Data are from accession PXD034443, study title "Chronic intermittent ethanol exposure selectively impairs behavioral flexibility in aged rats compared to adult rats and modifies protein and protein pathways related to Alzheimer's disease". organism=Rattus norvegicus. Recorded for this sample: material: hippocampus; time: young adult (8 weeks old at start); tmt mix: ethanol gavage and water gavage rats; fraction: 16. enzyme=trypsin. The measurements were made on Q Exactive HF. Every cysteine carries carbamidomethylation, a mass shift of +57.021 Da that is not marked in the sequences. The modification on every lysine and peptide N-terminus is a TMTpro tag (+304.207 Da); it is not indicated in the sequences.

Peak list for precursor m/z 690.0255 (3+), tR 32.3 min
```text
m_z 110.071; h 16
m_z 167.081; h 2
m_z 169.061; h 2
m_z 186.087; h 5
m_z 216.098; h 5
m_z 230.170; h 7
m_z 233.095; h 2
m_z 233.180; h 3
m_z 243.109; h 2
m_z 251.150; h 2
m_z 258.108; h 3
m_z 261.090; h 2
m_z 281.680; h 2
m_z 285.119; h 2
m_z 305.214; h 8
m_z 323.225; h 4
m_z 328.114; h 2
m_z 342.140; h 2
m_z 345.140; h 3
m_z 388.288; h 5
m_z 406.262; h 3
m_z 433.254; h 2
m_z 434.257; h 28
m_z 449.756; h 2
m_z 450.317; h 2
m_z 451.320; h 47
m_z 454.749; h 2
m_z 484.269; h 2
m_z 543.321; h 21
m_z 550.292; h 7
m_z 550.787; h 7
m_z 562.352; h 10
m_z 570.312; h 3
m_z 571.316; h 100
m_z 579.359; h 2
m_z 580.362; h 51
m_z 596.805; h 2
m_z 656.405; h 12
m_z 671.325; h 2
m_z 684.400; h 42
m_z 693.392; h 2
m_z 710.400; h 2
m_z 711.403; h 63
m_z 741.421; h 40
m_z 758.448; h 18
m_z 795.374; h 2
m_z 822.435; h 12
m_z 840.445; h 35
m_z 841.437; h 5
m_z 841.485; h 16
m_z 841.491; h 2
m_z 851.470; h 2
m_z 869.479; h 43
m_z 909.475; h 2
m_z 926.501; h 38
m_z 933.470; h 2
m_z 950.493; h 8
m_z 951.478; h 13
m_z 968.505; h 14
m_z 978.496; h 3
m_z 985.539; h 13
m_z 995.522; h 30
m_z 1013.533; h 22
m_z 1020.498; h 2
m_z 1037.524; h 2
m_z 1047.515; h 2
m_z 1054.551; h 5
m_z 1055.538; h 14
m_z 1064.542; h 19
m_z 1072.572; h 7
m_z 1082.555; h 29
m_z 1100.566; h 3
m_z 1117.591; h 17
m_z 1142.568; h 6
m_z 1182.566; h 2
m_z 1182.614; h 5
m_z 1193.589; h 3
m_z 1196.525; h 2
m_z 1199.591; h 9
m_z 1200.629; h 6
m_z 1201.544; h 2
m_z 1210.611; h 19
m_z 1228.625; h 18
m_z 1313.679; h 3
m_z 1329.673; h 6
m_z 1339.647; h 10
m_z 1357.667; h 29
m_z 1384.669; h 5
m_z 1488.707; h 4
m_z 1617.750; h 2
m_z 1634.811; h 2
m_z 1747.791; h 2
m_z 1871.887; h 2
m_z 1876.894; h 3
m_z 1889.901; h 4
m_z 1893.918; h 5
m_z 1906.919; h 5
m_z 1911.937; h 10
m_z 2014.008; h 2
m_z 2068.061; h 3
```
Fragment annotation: immonium H (110.07), int(GQ) (186.09), int(SQ) (216.10), int(EM-CO) (233.10), int(GQG) (243.11), int(HL) (251.15), int(QE) (258.11), int(EM) (261.09), y2-H2O++ (281.68), intact tag (305.21), int(SQE) (345.14), a1 (406.26), b1 (434.26), y1 (451.32), b6-H2O++ (454.75), a2 (543.32), b8++ (550.79), y2-H2O (562.35), b2 (571.32), y2 (580.36), a3 (656.41), b3 (684.40), y3-H2O (693.39), y3 (711.40), b4 (741.42), y4-H2O (822.44), y4 (840.45), a5 (841.49), b5-H2O (851.47), b5 (869.48), b6-NH3 (909.48), b6 (926.50), y5-H2O (950.49), y5-NH3 (951.48), y5 (968.51), a7 (985.54), b7-H2O (995.52), b7 (1013.53), y6-H2O (1037.52), y6 (1055.54), a8 (1072.57), b8-H2O (1082.56), b8 (1100.57), y7 (1142.57), y8-NH3 (1182.57), y8 (1199.59), a9 (1200.63), b9-H2O (1210.61), b9 (1228.63), a10 (1329.67), b10-H2O (1339.65), b10 (1357.67), y10 (1384.67), b11 (1488.71), b12 (1617.75), y12 (1634.81), precursor (2068.06)
First choice: EHLGQGSSQEMEK (99%)
Calculated monoisotopic mass: 2067.0552 Da
Precursor error: -0.3 ppm
Share of listed intensity explained: 84%
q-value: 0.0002
Organism: Rattus norvegicus
Measured neutral mass: 2067.055 Da
Order taken from the database: none